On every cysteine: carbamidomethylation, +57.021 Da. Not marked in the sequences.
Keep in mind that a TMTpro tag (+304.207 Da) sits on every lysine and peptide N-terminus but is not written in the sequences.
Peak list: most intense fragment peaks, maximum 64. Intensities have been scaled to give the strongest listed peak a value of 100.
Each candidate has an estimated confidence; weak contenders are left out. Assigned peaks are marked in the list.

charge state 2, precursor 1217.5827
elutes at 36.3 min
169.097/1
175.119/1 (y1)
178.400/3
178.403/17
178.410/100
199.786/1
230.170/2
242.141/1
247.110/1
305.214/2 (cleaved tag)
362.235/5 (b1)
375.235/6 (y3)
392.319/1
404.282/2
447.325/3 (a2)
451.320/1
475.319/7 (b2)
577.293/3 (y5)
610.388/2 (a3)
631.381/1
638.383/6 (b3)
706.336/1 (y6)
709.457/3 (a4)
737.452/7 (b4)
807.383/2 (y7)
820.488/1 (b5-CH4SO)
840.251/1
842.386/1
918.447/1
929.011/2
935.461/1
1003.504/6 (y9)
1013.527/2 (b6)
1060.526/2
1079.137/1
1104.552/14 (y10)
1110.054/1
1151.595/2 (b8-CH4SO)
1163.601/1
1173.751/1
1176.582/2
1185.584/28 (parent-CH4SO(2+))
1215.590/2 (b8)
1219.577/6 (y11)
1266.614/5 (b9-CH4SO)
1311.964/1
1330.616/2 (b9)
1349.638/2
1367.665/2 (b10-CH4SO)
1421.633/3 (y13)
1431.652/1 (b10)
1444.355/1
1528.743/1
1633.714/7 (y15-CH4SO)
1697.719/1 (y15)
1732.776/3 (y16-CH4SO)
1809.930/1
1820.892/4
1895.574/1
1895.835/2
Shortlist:
1) GIYVM[Oxidation]ESDDTPVTESDLSR: 99%
Formula: C96[13C]7H165N23[15N]2O40S
Theoretical neutral mass: 2433.1542 Da
Intensity explained: 45%
From protein: Calmodulin-regulated spectrin-associated protein 1 (CAMSAP1, Q5T5Y3)
Position in protein: 118-136
Stretches of unproven order: M5-E6, S7-D8, P11-V12, S15-D16, L17-S18

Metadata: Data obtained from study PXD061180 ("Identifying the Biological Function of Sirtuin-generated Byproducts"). In terms of species, the sample is from Homo sapiens. Sample details: strain: HCT116; material: cell lysate; extract: soluble fraction after 48-58 °C heat gradient; multiplexed treatments: water control, O-acetyl-ADP-ribose, ADP-ribose, nicotinamide, NAD, AMP (1 mM each). The digesting enzyme was trypsin. Data were collected with HCD fragmentation on Orbitrap Fusion Lumos.